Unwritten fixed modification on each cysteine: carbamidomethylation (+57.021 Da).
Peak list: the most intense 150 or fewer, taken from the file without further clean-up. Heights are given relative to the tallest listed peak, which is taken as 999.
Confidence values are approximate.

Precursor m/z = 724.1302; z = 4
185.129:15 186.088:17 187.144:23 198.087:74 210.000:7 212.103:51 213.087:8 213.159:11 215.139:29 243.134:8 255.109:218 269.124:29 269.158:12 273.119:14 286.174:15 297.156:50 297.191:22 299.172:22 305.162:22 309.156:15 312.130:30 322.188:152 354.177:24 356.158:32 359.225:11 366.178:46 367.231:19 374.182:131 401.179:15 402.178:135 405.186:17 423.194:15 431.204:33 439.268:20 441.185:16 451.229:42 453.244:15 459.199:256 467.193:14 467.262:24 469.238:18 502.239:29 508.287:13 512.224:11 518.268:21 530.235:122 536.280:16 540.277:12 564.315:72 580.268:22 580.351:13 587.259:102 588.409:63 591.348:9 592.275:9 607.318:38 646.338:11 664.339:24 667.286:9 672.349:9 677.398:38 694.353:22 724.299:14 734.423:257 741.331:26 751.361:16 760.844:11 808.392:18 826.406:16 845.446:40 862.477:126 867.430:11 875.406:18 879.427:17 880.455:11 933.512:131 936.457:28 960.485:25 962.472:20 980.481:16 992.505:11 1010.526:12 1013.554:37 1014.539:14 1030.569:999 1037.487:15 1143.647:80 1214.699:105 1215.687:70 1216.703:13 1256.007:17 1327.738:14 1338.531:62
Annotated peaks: 185.13 internal IA | 186.09 internal GQ | 187.14 internal TI-CO | 198.09 b3 | 212.10 internal GPG | 215.14 internal TI | 243.13 internal IE | 255.11 b4 | 269.12 internal GPGG | 273.12 internal QSG | 286.17 internal TIA | 297.16 internal PAQ | 299.17 internal GLQ | 305.16 y2-NH3 | 309.16 internal GPGP | 322.19 y2 | 354.18 internal PAQG | 366.18 internal PGPGG | 374.18 a5 | 401.18 internal QSGQ | 402.18 b5 | 431.20 a6 | 441.19 b6-H2O | 451.23 y3 | 453.24 internal PGGLQ | 459.20 b6 | 467.26 y8^2 | 502.24 a7 | 512.22 b7-H2O | 530.24 b7 | 540.28 internal PGGLQS | 564.32 y4 | 587.26 b8 | 677.40 y5 | 734.42 y6 | 741.33 b10 | 845.45 y7-NH3 | 862.48 y7 | 933.51 y8 | 1030.57 y9 | 1143.65 y10 | 1214.70 y11
Rank 1: (+26.02)-GGGGFGAGPGPGGLQSGQTIALPAQGLIEFR [probable]
Modified residues: an acetaldehyde adduct on the N-terminus | Monoisotopic mass: 2892.4882 Da | Error: +1.2 ppm | Share of listed intensity explained: 78% | Bond coverage: 17 of 30 | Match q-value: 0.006 | Observed mass: 2892.492 Da | Stretches of unproven order: G1-G3, P9-G10, P11-I20, F30-R31

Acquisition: Derived from Homo sapiens. Conditions of this sample: strain: Jurkat Flp-In T-REx; material: GFP-trap immunoprecipitate from cell lysate. Enzyme: trypsin. The measurements were made on Q Exactive. Fragments with a clear isotope pattern were recalculated as singly charged ions.